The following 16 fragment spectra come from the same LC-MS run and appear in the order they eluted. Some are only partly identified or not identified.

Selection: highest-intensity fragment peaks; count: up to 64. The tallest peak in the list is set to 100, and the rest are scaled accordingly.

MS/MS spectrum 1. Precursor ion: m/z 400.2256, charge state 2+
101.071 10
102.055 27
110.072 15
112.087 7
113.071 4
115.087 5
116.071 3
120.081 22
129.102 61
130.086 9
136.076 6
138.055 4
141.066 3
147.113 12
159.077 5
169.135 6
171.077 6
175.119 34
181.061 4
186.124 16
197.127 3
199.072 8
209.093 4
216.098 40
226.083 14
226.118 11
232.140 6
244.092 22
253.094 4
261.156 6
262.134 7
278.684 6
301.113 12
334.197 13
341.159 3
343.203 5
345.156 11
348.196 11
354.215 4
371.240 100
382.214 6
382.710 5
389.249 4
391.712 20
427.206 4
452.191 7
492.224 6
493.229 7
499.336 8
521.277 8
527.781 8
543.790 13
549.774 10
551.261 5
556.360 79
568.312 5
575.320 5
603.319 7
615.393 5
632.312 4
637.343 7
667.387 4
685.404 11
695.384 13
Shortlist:
#1 NEGKPVR - highly likely, 95%
Identified fragments: 175.119 is y1+; 371.240 is y3+; 499.336 is y4+; 556.360 is y5+; 278.684 is y5++; 685.404 is y6+; 343.203 is y6++; 244.092 is b2+; 301.113 is b3+; 354.215 is y3-NH3+; 667.387 is y6-H2O+; 334.197 is y6-H2O++; 226.083 is b2-H2O+; 216.098 is a2+; 391.712 is precursor-NH3++; 169.135 is PV-CO internal; 186.124 is GK internal; 197.127 is PV internal; 102.055 is immonium E; 112.087 is immonium R-NH3

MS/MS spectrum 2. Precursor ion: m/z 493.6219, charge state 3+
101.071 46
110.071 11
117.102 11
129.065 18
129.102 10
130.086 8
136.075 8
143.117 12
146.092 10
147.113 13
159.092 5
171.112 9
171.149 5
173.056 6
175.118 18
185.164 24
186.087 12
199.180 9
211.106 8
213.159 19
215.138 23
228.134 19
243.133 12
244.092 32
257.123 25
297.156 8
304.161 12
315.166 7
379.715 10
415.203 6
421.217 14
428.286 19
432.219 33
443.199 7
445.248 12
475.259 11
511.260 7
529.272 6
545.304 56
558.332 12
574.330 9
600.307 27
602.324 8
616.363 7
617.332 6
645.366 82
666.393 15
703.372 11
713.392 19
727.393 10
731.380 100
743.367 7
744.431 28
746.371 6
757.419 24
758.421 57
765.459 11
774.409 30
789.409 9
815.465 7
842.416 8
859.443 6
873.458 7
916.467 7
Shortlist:
#1 RDVGTALVTHPAIK at M+1 - highly likely, 90%
Identified fragments: 147.113 is y1+; 428.286 is y4+; 666.393 is y6+; 765.459 is y7+; 529.272 is b5+; 600.307 is b6+; 713.392 is b7+; 129.102 is y1-H2O+; 130.086 is y1-NH3+; 511.260 is b5-H2O+; 110.071 is immonium H

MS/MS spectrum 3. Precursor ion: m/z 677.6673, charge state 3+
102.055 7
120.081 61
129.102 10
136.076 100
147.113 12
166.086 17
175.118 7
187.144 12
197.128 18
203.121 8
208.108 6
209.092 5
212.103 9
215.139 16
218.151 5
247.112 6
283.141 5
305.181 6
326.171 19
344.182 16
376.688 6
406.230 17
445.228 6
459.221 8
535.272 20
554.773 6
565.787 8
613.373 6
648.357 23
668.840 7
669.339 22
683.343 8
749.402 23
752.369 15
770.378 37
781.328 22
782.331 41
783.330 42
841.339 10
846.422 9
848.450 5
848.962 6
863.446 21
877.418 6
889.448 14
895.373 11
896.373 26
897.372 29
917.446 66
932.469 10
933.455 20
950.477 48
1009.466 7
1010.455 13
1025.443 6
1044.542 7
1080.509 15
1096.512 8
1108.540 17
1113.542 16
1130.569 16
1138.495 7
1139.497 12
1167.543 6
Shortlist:
#1 VDRPASGSFYSNTIETGTK at M+1 - almost certain, 99%
Identified fragments: 147.113 is y1+; 305.181 is y3+; 406.230 is y4+; 535.272 is y5+; 648.357 is y6+; 749.402 is y7+; 863.446 is y8+; 950.477 is y9+; 1113.542 is y10+; 683.343 is b7+; 770.378 is b8+; 917.446 is b9+; 1080.509 is b10+; 1167.543 is b11+; 129.102 is y1-H2O+; 846.422 is y8-NH3+; 932.469 is y9-H2O+; 933.455 is y9-NH3+; 1096.512 is y10-NH3+; 752.369 is b8-H2O+; 376.688 is b8-H2O++; 889.448 is a9+; 187.144 is TI-CO internal; 197.128 is TI-H2O internal; 215.139 is TI internal; 326.171 is TIE-H2O internal; 344.182 is TIE internal; 445.228 is TIET internal; 102.055 is immonium E; 120.081 is immonium F; 136.076 is immonium Y

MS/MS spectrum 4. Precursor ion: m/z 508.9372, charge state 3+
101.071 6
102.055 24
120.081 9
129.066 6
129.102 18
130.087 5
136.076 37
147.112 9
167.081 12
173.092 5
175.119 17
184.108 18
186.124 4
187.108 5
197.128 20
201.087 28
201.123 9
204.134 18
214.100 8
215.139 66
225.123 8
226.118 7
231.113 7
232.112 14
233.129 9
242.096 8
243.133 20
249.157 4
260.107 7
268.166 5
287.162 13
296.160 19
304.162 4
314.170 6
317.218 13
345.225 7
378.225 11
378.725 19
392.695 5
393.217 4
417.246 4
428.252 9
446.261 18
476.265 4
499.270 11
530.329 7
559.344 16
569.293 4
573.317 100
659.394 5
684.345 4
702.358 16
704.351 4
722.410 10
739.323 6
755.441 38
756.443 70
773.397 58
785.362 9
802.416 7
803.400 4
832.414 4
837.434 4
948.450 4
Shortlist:
#1 QLKTDTDYIEIGK at M+1 - highly likely, 95%
Identified fragments: 147.112 is y1+; 204.134 is y2+; 317.218 is y3+; 446.261 is y4+; 559.344 is y5+; 722.410 is y6+; 837.434 is y7+; 129.102 is y1-H2O+; 130.087 is y1-NH3+; 186.124 is y2-H2O+; 187.108 is y2-NH3+; 428.252 is y4-H2O+; 225.123 is b2-NH3+; 569.293 is b5-NH3+; 785.362 is b7-NH3+; 392.695 is b7-H2O++; 101.071 is a1+; 102.055 is immonium E; 136.076 is immonium Y

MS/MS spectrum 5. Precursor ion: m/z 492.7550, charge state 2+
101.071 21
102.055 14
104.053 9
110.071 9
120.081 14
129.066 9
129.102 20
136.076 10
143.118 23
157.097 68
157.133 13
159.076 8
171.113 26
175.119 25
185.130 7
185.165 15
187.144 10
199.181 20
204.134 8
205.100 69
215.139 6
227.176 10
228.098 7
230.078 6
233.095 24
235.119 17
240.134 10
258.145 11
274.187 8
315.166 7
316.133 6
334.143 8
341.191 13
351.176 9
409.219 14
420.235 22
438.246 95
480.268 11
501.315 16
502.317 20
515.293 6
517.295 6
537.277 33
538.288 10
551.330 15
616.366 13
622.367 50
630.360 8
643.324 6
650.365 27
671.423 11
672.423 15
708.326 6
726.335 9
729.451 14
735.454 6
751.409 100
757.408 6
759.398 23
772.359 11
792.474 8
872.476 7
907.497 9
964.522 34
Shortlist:
#1 TMTLQSFR at M+1 - almost certain, 99%
Identified fragments: 175.119 is y1+; 409.219 is y3+; 537.277 is y4+; 650.365 is y5+; 751.409 is y6+; 233.095 is b2+; 334.143 is b3+; 316.133 is b3-H2O+; 205.100 is a2+; 101.071 is immonium Q; 104.053 is immonium M; 120.081 is immonium F

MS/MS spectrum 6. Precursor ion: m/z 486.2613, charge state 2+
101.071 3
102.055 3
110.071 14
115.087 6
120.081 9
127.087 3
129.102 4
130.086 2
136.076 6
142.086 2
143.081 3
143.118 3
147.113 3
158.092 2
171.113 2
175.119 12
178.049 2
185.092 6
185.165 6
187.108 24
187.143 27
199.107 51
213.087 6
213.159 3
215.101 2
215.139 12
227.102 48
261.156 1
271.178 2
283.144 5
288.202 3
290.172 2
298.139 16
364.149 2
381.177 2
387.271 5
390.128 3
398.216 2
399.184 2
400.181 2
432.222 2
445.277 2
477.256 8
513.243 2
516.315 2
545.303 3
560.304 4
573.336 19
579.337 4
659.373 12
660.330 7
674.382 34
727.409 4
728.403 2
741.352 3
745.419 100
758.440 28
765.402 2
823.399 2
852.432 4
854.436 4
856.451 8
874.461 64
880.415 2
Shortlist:
#1 PEATGEVIR - almost certain, 99%
Identified fragments: 175.119 is y1+; 288.202 is y2+; 387.271 is y3+; 516.315 is y4+; 573.336 is y5+; 674.382 is y6+; 745.419 is y7+; 874.461 is y8+; 227.102 is b2+; 298.139 is b3+; 399.184 is b4+; 158.092 is y1-NH3+; 271.178 is y2-NH3+; 727.409 is y7-H2O+; 856.451 is y8-H2O+; 381.177 is b4-H2O+; 199.107 is a2+; 477.256 is precursor-H2O++; 185.165 is VI-CO internal; 213.159 is VI internal; 102.055 is immonium E

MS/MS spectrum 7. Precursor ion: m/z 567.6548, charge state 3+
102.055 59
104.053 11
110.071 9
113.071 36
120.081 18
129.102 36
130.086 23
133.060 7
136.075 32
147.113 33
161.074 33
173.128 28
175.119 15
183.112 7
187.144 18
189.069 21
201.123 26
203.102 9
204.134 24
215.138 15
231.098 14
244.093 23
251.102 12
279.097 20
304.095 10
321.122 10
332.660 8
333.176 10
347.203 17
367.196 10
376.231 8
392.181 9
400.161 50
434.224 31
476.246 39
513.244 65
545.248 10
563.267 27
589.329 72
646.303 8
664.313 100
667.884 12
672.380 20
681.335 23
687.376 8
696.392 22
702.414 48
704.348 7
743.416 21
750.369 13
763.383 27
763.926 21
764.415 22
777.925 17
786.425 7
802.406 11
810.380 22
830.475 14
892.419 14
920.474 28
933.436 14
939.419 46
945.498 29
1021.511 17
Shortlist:
#1 IDRPIRPLFPEGYK - about even, 60%
Identified fragments: 147.113 is y1+; 367.196 is y3+; 376.231 is b6++; 667.884 is b11++; 696.392 is b12++; 777.925 is b13++; 129.102 is y1-H2O+; 130.086 is y1-NH3+; 201.123 is a2+; 102.055 is immonium E; 120.081 is immonium F; 136.075 is immonium Y

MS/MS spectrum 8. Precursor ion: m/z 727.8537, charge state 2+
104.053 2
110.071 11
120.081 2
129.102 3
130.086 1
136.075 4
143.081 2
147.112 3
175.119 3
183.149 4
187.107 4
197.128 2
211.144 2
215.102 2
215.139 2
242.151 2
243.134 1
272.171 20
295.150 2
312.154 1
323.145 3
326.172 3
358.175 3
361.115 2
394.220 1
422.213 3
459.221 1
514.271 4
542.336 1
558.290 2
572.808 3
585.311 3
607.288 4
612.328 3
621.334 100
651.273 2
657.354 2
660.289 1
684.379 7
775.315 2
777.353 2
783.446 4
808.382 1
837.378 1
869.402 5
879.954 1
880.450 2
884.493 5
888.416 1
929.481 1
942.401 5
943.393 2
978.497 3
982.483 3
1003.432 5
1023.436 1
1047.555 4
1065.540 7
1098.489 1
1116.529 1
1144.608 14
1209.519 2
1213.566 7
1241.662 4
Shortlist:
#1 AAVPIDIDSADDPR - more likely than not, 80%
Identified fragments: 175.119 is y1+; 272.171 is y2+; 660.289 is y6+; 775.315 is y7+; 888.416 is y8+; 1003.432 is y9+; 1116.529 is y10+; 1213.566 is y11+; 607.288 is y11++; 143.081 is b2+; 242.151 is b3+; 1098.489 is y10-H2O+

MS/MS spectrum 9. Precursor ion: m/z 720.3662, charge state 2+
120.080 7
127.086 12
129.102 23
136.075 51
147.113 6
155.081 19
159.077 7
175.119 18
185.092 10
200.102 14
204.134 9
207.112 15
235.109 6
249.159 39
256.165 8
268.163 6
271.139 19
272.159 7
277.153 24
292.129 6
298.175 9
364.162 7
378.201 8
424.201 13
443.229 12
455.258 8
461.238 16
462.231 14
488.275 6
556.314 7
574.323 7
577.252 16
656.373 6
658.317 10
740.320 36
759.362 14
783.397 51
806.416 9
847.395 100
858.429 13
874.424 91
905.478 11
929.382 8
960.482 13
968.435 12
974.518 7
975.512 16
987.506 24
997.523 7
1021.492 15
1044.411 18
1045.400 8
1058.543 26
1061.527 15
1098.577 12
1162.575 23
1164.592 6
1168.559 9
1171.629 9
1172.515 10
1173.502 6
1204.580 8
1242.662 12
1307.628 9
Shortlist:
#1 LYTTLPM(ox)DEIAR at M+1 - almost certain, 99%
Identified fragments: 175.119 is y1+; 847.395 is y7+; 424.201 is y7++; 960.482 is y8+; 1061.527 is y9+; 1162.575 is y10+; 277.153 is b2+; 378.201 is b3+; 783.397 is y7-CH4SO+; 997.523 is y9-CH4SO+; 1098.577 is y10-CH4SO+; 1307.628 is y11-H2O+; 461.238 is b4-H2O+; 574.323 is b5-H2O+; 249.159 is a2+; 136.075 is immonium Y

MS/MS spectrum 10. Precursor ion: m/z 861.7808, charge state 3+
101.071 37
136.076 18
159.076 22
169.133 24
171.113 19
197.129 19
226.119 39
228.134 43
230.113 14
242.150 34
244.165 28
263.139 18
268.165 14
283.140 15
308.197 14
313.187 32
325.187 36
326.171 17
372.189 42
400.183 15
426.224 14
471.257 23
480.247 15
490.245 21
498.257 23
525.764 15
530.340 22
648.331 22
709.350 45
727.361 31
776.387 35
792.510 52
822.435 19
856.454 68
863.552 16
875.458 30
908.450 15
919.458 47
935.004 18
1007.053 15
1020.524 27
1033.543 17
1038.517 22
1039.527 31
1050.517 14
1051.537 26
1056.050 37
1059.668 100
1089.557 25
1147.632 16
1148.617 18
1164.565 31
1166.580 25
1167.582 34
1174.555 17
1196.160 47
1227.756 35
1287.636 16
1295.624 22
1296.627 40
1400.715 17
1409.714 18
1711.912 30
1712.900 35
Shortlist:
#1 GSVQVAGDGVPTILLADHQTTGGYPK at M+2 - highly likely, 90%
Identified fragments: 244.165 is y2+; 426.224 is y8++; 1174.555 is y11+; 1287.636 is y12+; 1400.715 is y13+; 1711.912 is y16+; 856.454 is y16++; 1020.524 is y20++; 1056.050 is y21++; 372.189 is b4+; 471.257 is b5+; 226.119 is b3-H2O+; 1050.517 is b12-H2O+; 1712.900 is b18-H2O+; 228.134 is VAG internal; 101.071 is immonium Q; 136.076 is immonium Y

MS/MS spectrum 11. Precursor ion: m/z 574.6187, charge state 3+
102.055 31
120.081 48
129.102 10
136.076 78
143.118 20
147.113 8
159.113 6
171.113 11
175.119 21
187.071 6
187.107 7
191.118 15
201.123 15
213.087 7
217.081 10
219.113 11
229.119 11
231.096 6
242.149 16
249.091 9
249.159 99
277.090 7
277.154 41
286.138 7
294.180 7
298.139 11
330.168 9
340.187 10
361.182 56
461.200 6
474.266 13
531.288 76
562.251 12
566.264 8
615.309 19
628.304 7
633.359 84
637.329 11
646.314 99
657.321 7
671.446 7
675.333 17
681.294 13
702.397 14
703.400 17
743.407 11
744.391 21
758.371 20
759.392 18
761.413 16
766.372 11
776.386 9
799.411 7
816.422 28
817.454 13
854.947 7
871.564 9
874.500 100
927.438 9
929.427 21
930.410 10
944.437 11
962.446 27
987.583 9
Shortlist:
#1 YPAETITEGLDGLGER at M+1 - almost certain, 99%
Identified fragments: 175.119 is y1+; 361.182 is y3+; 474.266 is y4+; 531.288 is y5+; 646.314 is y6+; 759.392 is y7+; 816.422 is y8+; 461.200 is b4+; 562.251 is b5+; 675.333 is b6+; 776.386 is b7+; 962.446 is b9+; 628.304 is y6-H2O+; 657.321 is b6-H2O+; 758.371 is b7-H2O+; 944.437 is b9-H2O+; 286.138 is GLD internal; 298.139 is PAE internal; 102.055 is immonium E; 136.076 is immonium Y

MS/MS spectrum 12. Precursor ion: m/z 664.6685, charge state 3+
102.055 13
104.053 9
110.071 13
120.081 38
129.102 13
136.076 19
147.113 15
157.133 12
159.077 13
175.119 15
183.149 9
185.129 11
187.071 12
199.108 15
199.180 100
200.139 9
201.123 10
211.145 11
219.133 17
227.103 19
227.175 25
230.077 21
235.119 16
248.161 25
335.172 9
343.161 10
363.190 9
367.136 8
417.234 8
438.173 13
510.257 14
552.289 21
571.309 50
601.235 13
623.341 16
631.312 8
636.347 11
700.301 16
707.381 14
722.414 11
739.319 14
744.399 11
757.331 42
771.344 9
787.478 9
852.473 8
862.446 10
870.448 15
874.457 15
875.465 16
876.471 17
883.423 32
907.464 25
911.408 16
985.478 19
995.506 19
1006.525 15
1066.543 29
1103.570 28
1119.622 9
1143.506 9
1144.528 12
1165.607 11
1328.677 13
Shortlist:
#1 LIGN(deam)GHAYVASGEVLFDTK - highly likely, 85%
Identified fragments: 147.113 is y1+; 248.161 is y2+; 363.190 is y3+; 510.257 is y4+; 623.341 is y5+; 722.414 is y6+; 995.506 is y9+; 1066.543 is y10+; 1165.607 is y11+; 1328.677 is y12+; 883.423 is y17++; 227.175 is b2+; 129.102 is y1-H2O+; 199.180 is a2+; 230.077 is GN(deam)G internal; 343.161 is IGN(deam)G internal; 367.136 is GN(deam)GH internal; 102.055 is immonium E; 110.071 is immonium H; 120.081 is immonium F; 136.076 is immonium Y

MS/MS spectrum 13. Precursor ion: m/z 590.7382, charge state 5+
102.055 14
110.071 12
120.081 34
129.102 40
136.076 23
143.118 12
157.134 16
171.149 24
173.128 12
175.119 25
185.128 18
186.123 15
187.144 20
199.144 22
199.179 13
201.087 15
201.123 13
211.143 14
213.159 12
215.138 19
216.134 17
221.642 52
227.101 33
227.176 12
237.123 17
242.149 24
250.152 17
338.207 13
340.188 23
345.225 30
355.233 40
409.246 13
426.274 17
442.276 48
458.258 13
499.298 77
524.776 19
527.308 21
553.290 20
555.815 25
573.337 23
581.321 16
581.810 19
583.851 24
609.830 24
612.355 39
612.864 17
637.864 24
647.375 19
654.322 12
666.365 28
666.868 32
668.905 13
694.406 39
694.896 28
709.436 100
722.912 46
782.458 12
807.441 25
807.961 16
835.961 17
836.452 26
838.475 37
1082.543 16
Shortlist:
#1 LTLKNPDEHIILPEIISK(cam)EPLGPAVR - about even, 45%
#2 LTLKNPDEH(cam)IILPEIISKEPLGPAVR - less likely, 10%
#3 LTLK(cam)NPDEHIILPEIISKEPLGPAVR - less likely, 10%
Identified fragments (first sequence): 175.119 is y1+; 345.225 is y3+; 442.276 is y4+; 221.642 is y4++; 499.298 is y5+; 250.152 is y5++; 709.436 is y7+; 838.475 is y8+; 555.815 is y10++; 612.355 is y11++; 668.905 is y12++; 215.138 is b2+; 524.776 is b9++; 581.321 is b10++; 637.864 is b11++; 694.406 is b12++; 807.441 is b14++; 187.144 is a2+; 173.128 is IS-CO internal; 199.179 is II-CO internal; 201.123 is IS internal; 211.143 is LP internal; 227.101 is PE internal; 227.176 is II internal; 340.188 is LPE internal; 102.055 is immonium E; 110.071 is immonium H

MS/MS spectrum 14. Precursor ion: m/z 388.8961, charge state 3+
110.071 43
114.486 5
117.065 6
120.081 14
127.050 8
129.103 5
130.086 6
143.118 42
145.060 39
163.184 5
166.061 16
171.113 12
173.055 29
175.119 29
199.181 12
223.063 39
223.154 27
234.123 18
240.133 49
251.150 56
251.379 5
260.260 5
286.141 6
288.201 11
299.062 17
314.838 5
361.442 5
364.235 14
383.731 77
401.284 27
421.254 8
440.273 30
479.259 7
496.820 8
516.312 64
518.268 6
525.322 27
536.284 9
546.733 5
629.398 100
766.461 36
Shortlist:
#1 N(deam)GLLHIDLLR - about even, 50%
#2 N(deam)GLLHIDLIR - about even, 50%
Identified fragments (first sequence): 175.119 is y1+; 288.201 is y2+; 401.284 is y3+; 516.312 is y4+; 629.398 is y5+; 766.461 is y6+; 383.731 is y6++; 440.273 is y7++; 496.820 is y8++; 525.322 is y9++; 173.055 is b2+; 286.141 is b3+; 536.284 is b5+; 518.268 is b5-H2O+; 145.060 is a2+; 143.118 is GL-CO internal; 171.113 is GL internal; 223.154 is LH-CO internal; 251.150 is LH internal; 364.235 is LLH internal; 421.254 is GLLH internal; 479.259 is LHID internal; 110.071 is immonium H

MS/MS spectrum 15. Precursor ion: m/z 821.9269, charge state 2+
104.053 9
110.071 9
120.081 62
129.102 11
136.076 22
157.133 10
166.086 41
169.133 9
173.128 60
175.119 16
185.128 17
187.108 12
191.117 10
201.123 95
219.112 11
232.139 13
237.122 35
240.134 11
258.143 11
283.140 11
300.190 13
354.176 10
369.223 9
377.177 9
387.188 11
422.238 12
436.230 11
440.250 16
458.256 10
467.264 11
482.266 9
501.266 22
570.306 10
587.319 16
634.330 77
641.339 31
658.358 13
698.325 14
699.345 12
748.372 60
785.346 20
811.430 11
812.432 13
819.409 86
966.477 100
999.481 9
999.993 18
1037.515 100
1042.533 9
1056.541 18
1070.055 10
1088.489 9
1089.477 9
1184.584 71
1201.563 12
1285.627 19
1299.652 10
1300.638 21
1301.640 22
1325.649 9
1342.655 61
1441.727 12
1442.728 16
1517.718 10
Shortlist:
#1 SLVGTFAFANPTGFGR at M+1 - almost certain, 99%
Identified fragments: 175.119 is y1+; 232.139 is y2+; 436.230 is y4+; 634.330 is y6+; 748.372 is y7+; 819.409 is y8+; 966.477 is y9+; 1037.515 is y10+; 1184.584 is y11+; 1285.627 is y12+; 1342.655 is y13+; 1441.727 is y14+; 201.123 is b2+; 300.190 is b3+; 458.256 is b5+; 440.250 is b5-H2O+; 587.319 is b6-H2O+; 658.358 is b7-H2O+; 173.128 is a2+; 191.117 is FA-CO internal; 219.112 is FA internal; 240.134 is VGT-H2O internal; 258.143 is VGT internal; 283.140 is ANP internal; 120.081 is immonium F; 1442.728 is y14+ isotope

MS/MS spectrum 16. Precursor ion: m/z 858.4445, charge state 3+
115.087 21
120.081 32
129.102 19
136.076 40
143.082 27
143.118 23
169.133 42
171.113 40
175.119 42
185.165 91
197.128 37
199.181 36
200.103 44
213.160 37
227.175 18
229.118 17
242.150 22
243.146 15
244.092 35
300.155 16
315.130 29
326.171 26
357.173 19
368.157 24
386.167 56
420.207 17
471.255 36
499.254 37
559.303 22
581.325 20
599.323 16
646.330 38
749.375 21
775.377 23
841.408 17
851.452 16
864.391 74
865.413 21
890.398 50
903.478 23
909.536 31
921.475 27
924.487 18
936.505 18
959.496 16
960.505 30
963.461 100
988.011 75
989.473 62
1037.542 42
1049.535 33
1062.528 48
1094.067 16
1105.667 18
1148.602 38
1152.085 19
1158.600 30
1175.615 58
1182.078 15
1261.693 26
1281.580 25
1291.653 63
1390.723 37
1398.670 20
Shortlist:
#1 AAGADIVGAEDLVEIVQGGKIEFDR at M+1 - almost certain, 99%
Identified fragments: 175.119 is y1+; 921.475 is y8+; 1049.535 is y9+; 1148.602 is y10+; 1261.693 is y11+; 1390.723 is y12+; 959.496 is y17++; 988.011 is y18++; 1037.542 is y19++; 1094.067 is y20++; 143.082 is b2+; 200.103 is b3+; 386.167 is b5+; 499.254 is b6+; 903.478 is y8-H2O+; 368.157 is b5-H2O+; 115.087 is a2+; 471.255 is a6+; 243.146 is GGK internal; 244.092 is GAD internal; 300.155 is ADI internal; 315.130 is AGAD internal; 357.173 is GADI internal; 120.081 is immonium F

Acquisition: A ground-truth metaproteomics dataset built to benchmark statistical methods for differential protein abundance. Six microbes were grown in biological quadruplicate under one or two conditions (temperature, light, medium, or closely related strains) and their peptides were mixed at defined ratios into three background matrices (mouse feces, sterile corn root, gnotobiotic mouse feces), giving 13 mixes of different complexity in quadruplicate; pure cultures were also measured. For digestion, trypsin was used. Tandem mass spectra were obtained on Orbitrap Exploris 480 by means of HCD fragmentation.